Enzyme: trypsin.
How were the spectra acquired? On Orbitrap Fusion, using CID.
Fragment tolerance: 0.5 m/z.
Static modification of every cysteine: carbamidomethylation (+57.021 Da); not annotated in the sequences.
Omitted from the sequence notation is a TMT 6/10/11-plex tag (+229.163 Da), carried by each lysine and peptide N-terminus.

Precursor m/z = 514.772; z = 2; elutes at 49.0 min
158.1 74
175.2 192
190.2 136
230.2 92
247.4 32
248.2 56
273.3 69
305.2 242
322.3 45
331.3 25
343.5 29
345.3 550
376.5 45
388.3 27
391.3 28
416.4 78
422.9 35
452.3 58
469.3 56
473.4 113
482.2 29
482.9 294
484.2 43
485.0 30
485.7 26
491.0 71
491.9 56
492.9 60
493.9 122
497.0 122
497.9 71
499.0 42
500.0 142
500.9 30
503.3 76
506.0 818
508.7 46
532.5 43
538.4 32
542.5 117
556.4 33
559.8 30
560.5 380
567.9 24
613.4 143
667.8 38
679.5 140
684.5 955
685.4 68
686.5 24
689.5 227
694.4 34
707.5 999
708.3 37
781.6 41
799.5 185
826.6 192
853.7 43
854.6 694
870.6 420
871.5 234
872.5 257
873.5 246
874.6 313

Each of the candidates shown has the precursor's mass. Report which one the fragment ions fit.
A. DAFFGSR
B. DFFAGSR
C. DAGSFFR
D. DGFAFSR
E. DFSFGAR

C = DAGSFFR. Matching b and y ions: 6 for A, 5 for B, 12 for C, 4 for D and 5 for E.

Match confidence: 99%
Peaks accounted for:
  175.2 y1+
  305.2 y2-NH3+
  322.3 y2+
  345.3 b1+
  388.3 a2+
  416.4 b2+
  452.3 y3-NH3+
  469.3 y3+
  473.4 b3+
  506.0 precursor-H2O++
  538.4 y4-H2O+
  556.4 y4+
  560.5 b4+
  613.4 y5+
  684.5 y6+
  685.4 y6+ 13C
  689.5 b5-H2O+
  707.5 b5+
  826.6 a6+
  854.6 b6+